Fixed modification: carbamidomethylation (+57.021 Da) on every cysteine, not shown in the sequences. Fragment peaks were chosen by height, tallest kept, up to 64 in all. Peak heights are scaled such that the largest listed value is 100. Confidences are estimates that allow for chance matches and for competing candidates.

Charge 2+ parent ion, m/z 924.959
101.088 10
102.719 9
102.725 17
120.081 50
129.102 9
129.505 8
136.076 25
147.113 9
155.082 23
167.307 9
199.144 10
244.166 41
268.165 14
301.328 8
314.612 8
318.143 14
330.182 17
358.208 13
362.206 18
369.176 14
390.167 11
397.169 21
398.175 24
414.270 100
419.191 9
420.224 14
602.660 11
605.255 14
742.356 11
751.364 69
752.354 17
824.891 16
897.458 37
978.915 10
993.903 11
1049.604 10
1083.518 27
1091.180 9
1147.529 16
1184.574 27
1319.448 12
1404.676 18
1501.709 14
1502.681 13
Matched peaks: 147.113 (y1 +K), 244.166 (y2 +P), 358.208 (y3 +N), 897.458 (y8), 1083.518 (y10 +GE), 1184.574 (y11 +T), 1404.676 (y13 +GY), 1501.709 (y14 +P), 751.364 (y14++), 824.891 (y15++ +F), 129.102 (y1-H2O), 742.356 (y14-H2O++), 330.182 (b3-H2O), 155.082 (int PG), 318.143 (int PGY), 419.191 (int PGYT), 605.255 (int PGYTGE), 120.081 (imm. F), 136.076 (imm. Y)
Assignment: VTFPGYTGEPDDVLNPK (99%)
Mods: none
Elemental formula: C84H125N19O28
Monoisotopic mass: 1847.8941 Da
Explained intensity: 52%
Bonds covered: 9 of 16
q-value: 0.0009
Protein's organism: Physcomitrium patens
Measured neutral mass: 1847.903 Da
Residues the ladder does not order: V1-T2, G5-Y6, G8-E9, P10-L14

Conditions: Taxonomy: Physcomitrium patens. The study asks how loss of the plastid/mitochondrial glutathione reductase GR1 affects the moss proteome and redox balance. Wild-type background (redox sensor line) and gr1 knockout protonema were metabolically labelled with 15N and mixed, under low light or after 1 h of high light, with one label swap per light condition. enzyme=trypsin. Spectra were acquired by HCD fragmentation; the instrument was Q Exactive.